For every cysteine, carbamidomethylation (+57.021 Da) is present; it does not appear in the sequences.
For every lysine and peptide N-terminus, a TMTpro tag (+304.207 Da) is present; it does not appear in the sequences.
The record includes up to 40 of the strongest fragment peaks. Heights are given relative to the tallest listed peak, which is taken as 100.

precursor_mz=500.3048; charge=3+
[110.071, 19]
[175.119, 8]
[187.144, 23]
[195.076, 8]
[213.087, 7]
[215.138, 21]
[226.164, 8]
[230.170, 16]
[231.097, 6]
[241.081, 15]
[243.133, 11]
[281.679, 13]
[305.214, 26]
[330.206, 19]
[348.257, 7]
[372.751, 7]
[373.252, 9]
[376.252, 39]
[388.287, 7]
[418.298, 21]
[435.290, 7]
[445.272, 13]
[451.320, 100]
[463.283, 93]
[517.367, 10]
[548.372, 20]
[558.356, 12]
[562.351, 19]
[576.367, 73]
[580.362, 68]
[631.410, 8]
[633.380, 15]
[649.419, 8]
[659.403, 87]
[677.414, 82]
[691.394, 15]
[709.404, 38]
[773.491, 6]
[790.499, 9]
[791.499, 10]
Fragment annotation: 451.32 y1+ +K | 226.16 y1++ | 580.36 y2+ +E | 709.40 y3+ +E | 376.25 b1+ +A | 463.28 b2+ +S | 576.37 b3+ +L | 677.41 b4+ +T | 790.50 b5+ +L | 562.35 y2-H2O+ | 281.68 y2-H2O++ | 691.39 y3-H2O+ | 445.27 b2-H2O+ | 558.36 b3-H2O+ | 659.40 b4-H2O+ | 348.26 a1+ | 435.29 a2+ | 548.37 a3+ | 649.42 a4+ | 187.14 internal LT-CO | 215.14 internal LT | 243.13 internal LE | 305.21 cleaved tag
Leading candidate: ASLTLEEK (99%)
Mods: only the fixed ones
Formula: C54[13C]14H117N11[15N]4O21
Theoretical neutral mass: 1497.8900 Da
Error: +1.7 ppm
Intensity explained: 81%
Bond coverage: 7 of 7
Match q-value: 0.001
Protein match: SCY1-like protein 2 (SCYL2, Q6P3W7)
Precursor neutral mass: 1497.893 Da
Order taken from the database: none

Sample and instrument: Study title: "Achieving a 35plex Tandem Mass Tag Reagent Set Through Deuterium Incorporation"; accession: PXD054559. Source organism: Homo sapiens. Sample details: material: cells. Digest: trypsin. Spectra were acquired by HCD fragmentation.